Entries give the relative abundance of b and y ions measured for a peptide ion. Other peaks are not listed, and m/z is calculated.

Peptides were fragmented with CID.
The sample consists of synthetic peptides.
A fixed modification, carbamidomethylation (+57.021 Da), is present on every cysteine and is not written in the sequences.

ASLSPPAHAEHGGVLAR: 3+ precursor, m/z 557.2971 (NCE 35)
159.076 4 b2
175.119 1 y1
180.124 1 y3(2+)
246.156 2 y2
258.169 1 y5(2+)
272.160 8 b3
355.209 12 y7(2+)
359.193 72 b4
359.240 72 y3
416.719 1 b9(2+)
419.730 1 y8(2+)
455.249 8 y9(2+)
456.245 7 b5
458.309 3 y4
481.241 1 b10(2+)
515.330 22 y5
523.778 12 y10(2+)
549.770 9 b11(2+)
559.297 1 y11(2+)
572.352 15 y6
578.281 5 b12(2+)
607.823 88 y12(2+)
624.335 1 b7
656.326 999 b14(2+)
656.349 999 y13(2+)
699.865 506 y14(2+)
709.410 5 y7
748.386 8 b16(2+)
756.408 136 y15(2+)
761.394 2 b8
799.924 6 y16(2+)
832.431 1 b9
838.453 3 y8
909.490 2 y9
961.474 3 b10
1046.549 1 y10
1117.586 1 y11
1214.639 1 y12

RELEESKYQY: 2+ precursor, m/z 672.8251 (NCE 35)
286.151 40 b2
310.140 110 y2
329.164 2 b5(2+)
344.669 10 y5(2+)
372.680 9 b6(2+)
399.235 73 b3
409.190 6 y6(2+)
436.727 10 b7(2+)
473.203 111 y3
518.259 177 b8(2+)
528.278 276 b4
530.253 3 y8(2+)
582.288 545 b9(2+)
601.298 75 y4
657.320 536 b5
688.330 178 y5
744.352 297 b6
817.373 65 y6
872.447 999 b7
946.415 13 y7
1035.510 535 b8
1059.499 20 y8
1163.569 6 b9
1188.542 16 y9

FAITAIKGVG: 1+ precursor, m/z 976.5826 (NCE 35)
332.197 9 b3
360.224 47 y4
433.245 6 b4
473.308 26 y5
504.282 158 b5
544.345 14 y6
617.366 228 b6
645.393 26 y7
745.461 64 b7
758.477 15 y8
802.482 204 b8
829.514 3 y9
901.551 999 b9

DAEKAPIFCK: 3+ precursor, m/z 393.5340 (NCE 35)
147.113 18 y1
154.075 1 y2(2+)
187.071 228 b2
222.608 13 b4(2+)
227.610 62 y3(2+)
258.127 35 b5(2+)
284.152 10 y4(2+)
306.653 413 b6(2+)
307.143 413 y2
316.114 26 b3
332.678 265 y5(2+)
363.195 99 b7(2+)
368.197 55 y6(2+)
432.244 103 y7(2+)
436.729 10 b8(2+)
444.209 40 b4
454.212 963 y3
496.765 999 y8(2+)
515.246 135 b5
516.745 118 b9(2+)
532.284 61 y9(2+)
567.296 96 y4
612.299 208 b6
664.349 41 y5
725.383 22 b7
735.386 15 y6
872.451 1 b8

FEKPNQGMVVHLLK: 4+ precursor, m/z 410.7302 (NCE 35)
147.113 34 y1
187.144 12 y3(2+)
203.110 7 b3(2+)
255.674 72 y4(2+)
260.197 26 y2
277.118 121 b2
280.511 5 y7(3+)
299.518 5 y8(3+)
305.208 30 y5(2+)
308.658 47 b5(2+)
342.204 18 y9(3+)
354.742 90 y6(2+)
372.687 23 b6(2+)
373.281 106 y3
380.218 8 y10(3+)
401.198 38 b7(2+)
420.262 51 y7(2+)
423.213 107 b11(3+)
448.773 229 y8(2+)
455.267 999 y12(3+)
460.908 107 b12(3+)
466.718 24 b8(2+)
498.603 384 b13(3+)
502.266 66 b4
510.340 142 y4
512.802 31 y9(2+)
516.253 65 b9(2+)
565.787 8 b10(2+)
569.824 5 y10(2+)
609.408 159 y5
616.309 17 b5
618.350 233 y11(2+)
634.316 31 b11(2+)
682.398 9 y12(2+)
690.858 43 b12(2+)
708.477 82 y6
744.367 3 b6
747.400 3 b13(2+)
801.389 7 b7
839.517 8 y7
896.539 8 y8
932.429 8 b8
1024.597 1 y9
1031.498 8 b9
1130.566 1 b10
1138.640 1 y10

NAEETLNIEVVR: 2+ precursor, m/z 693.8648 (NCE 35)
274.187 241 y2
315.130 192 b3
365.216 2 y6(2+)
373.256 558 y3
444.173 204 b4
472.282 25 y8(2+)
502.298 945 y4
545.220 243 b5
601.325 239 y10(2+)
615.382 338 y5
636.843 83 y11(2+)
658.304 408 b6
729.425 999 y6
772.347 109 b7
842.509 592 y7
885.431 455 b8
943.557 747 y8
1014.474 407 b9
1072.600 755 y9
1113.542 268 b10
1201.642 372 y10
1212.611 357 b11

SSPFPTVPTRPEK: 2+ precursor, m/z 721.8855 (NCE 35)
272.124 16 b3
276.155 3 y2
364.208 4 y6(2+)
373.208 48 y3
413.743 15 y7(2+)
419.193 62 b4
464.267 3 y8(2+)
512.793 679 y9(2+)
516.245 7 b5
529.309 20 y4
584.311 5 b11(2+)
586.327 51 y10(2+)
617.293 13 b6
630.357 21 y5
634.854 999 y11(2+)
648.833 7 b12(2+)
678.370 71 y12(2+)
716.361 1 b7
727.410 581 y6
813.414 2 b8
826.478 106 y7
914.462 5 b9
927.526 84 y8
1024.579 886 y9
1070.563 44 b10
1167.616 1 b11
1171.647 56 y10
1268.700 21 y11
1296.658 20 b12

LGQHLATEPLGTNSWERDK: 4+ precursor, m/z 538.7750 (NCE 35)
171.113 5 b2
183.099 4 y4(3+)
245.126 2 y5(3+)
262.140 2 y2
274.136 2 y6(3+)
274.145 2 y4(2+)
275.161 4 b5(2+)
299.171 3 b3
310.679 15 b6(2+)
312.151 2 y7(3+)
361.203 22 b7(2+)
364.840 4 y9(3+)
367.185 9 y5(2+)
410.701 6 y6(2+)
418.241 26 y3
425.725 129 b8(2+)
434.886 872 y11(3+)
467.723 9 y7(2+)
474.251 55 b9(2+)
477.900 7 y12(3+)
511.583 38 y13(3+)
518.246 29 y8(2+)
535.262 1 y14(3+)
546.757 77 y9(2+)
547.283 78 y4
549.314 15 b5
559.304 5 b11(2+)
572.957 8 y15(3+)
603.299 98 y10(2+)
609.828 7 b12(2+)
618.643 19 y16(3+)
620.352 44 b6
651.826 999 y11(2+)
661.329 36 y17(3+)
669.329 17 b18(3+)
710.365 4 b14(2+)
716.347 57 y12(2+)
721.399 38 b7
733.363 11 y5
766.871 74 y13(2+)
802.389 21 y14(2+)
803.405 7 b15(2+)
820.395 5 y6
850.442 152 b8
867.926 2 b16(2+)
927.461 2 y16(2+)
934.438 1 y7
945.977 1 b17(2+)
947.495 4 b9
991.490 1 y17(2+)
1003.490 1 b18(2+)
1035.485 1 y8
1060.579 1 b10

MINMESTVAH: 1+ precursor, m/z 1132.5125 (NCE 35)
326.182 25 y3
359.175 61 b3
427.230 150 y4
490.215 64 b4
514.262 282 y5
619.258 374 b5
643.305 205 y6
706.290 78 b6
774.345 170 y7
807.338 150 b7
888.388 999 y8
906.406 343 b8
977.443 557 b9
1001.472 56 y9

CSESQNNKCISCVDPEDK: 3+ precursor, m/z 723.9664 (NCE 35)
248.070 49 b2
262.140 81 y2
302.135 21 y5(2+)
377.113 101 b3
391.182 20 y3
431.684 72 y7(2+)
464.145 363 b4
474.696 77 b8(2+)
475.200 72 y8(2+)
488.235 733 y4
531.742 22 y9(2+)
554.711 116 b9(2+)
592.203 95 b5
603.262 470 y5
611.253 180 b10(2+)
611.758 180 y10(2+)
654.769 139 b11(2+)
675.805 77 y11(2+)
702.330 300 y6
706.246 999 b6
734.784 23 b12(2+)
784.319 140 b13(2+)
789.848 120 y13(2+)
820.289 55 b7
841.832 247 b14(2+)
853.877 93 y14(2+)
862.361 300 y7
890.358 20 b15(2+)
897.393 513 y15(2+)
948.384 97 b8
949.393 796 y8
954.880 70 b16(2+)
961.915 176 y16(2+)
1005.431 123 y17(2+)
1012.393 67 b17(2+)
1062.477 145 y9
1108.415 25 b9
1221.499 132 b10
1222.508 118 y10
1308.531 39 b11
1350.603 16 y11
1468.561 2 b12
1567.630 10 b13
1682.657 8 b14

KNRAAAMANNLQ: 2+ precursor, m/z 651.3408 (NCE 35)
243.145 58 b2
260.160 91 y2
372.203 54 b7(2+)
374.203 30 y3
399.246 29 b3
464.743 58 b9(2+)
470.283 163 b4
488.246 112 y4
521.764 156 b10(2+)
530.272 84 y10(2+)
541.320 89 b5
559.283 107 y5
578.306 999 b11(2+)
587.293 294 y11(2+)
612.358 149 b6
743.398 37 b7
761.361 22 y7
814.435 67 b8
832.398 666 y8
903.435 191 y9
928.478 44 b9
1042.521 223 b10
1059.536 91 y10
1155.605 654 b11
1173.579 425 y11

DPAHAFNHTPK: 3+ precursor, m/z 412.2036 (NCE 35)
147.113 39 y1
173.110 2 y3(2+)
211.095 5 b4(2+)
213.087 110 b2
241.640 71 y4(2+)
244.166 89 y2
246.614 7 b5(2+)
284.124 98 b3
298.661 34 y5(2+)
320.148 35 b6(2+)
345.213 115 y3
372.195 70 y6(2+)
377.169 115 b7(2+)
407.714 8 y7(2+)
421.183 49 b4
445.699 72 b8(2+)
476.243 746 y8(2+)
482.272 71 y4
492.220 31 b5
496.223 142 b9(2+)
511.762 999 y9(2+)
544.749 66 b10(2+)
560.288 164 y10(2+)
596.315 95 y5
639.289 33 b6
743.383 24 y6
753.331 27 b7
814.421 28 y7
890.390 1 b8
951.480 1 y8
991.438 2 b9